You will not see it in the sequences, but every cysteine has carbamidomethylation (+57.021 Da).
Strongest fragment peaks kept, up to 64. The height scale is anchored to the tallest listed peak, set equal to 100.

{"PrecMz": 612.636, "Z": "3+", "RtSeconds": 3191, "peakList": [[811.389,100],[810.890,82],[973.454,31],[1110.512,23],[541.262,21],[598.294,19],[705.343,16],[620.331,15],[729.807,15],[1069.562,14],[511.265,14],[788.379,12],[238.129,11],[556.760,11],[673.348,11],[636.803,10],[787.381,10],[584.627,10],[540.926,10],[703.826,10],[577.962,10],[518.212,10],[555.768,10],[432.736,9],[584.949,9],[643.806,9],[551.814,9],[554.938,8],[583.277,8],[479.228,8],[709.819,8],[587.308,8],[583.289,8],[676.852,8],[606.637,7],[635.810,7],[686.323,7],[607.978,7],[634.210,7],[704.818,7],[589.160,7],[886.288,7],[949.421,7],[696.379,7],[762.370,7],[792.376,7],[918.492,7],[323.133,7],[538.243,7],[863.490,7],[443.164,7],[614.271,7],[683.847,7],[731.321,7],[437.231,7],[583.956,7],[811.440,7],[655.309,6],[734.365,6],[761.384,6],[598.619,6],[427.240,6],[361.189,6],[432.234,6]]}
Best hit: SKPNWLHWDQNPWK
Confidence: firm, 99%
Close rivals: none close
Chemical formula: C87H118N24O21; Share of listed intensity explained: 44%; Bond coverage: 7 of 13; Observed mass: 1834.886 Da
Labelled peaks:
b7++ 432.234
int. WLH 437.231
int. PNWL 511.265
y12+++ 540.926
y8++ 555.768
p-H2O+++ 606.637
y5-NH3 655.309
b11++ 703.826
y10++ 705.343
y11++ 762.370
y6 787.381
y12++ 810.890
y12++ iso1 811.389
y7 973.454
y8 1110.512

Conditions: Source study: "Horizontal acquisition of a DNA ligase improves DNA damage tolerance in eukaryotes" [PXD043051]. Species of origin: Adineta vaga. Conditions of this sample: material: whole animal soluble protein extract. Proteolytic enzyme: trypsin. Instrument used: timsTOF Pro.